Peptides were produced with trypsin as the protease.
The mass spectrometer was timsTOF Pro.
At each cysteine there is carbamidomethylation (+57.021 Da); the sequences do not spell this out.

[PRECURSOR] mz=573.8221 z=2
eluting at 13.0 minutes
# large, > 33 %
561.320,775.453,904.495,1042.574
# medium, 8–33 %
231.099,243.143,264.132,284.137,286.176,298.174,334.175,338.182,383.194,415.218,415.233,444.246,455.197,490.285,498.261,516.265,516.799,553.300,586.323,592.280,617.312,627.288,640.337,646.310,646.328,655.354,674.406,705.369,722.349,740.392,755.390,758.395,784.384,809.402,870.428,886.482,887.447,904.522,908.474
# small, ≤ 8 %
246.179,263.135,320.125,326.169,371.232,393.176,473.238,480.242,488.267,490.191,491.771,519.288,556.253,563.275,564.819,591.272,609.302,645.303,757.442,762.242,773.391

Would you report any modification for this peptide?
No modification to report.

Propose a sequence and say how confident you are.
NKETLATEIK
Estimated confidence: 99%

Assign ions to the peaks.
490.285 -> y4 | 561.320 -> y5 | 674.406 -> y6 | 775.453 -> y7 | 904.495 -> y8 | 516.799 -> y9^2+ | 243.143 -> b2 | 473.238 -> b4 | 586.323 -> b5 | 758.395 -> b7 | 887.447 -> b8 | 371.232 -> y3-H2O | 757.442 -> y7-H2O | 886.482 -> y8-H2O | 444.246 -> y8-NH3^2+ | 640.337 -> b6-NH3 | 740.392 -> b7-H2O | 870.428 -> b8-NH3 | 491.771 -> b9-H2O^2+ | 564.819 -> precursor-H2O^2+ | 231.099 -> int. ET | 286.176 -> int. TLA | 415.218 -> int. ETLA

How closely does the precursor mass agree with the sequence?
Against the calculated m/z of 573.8219, the error is +0.4 ppm.

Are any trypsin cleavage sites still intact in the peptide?
The number of missed sites is 1: after K2.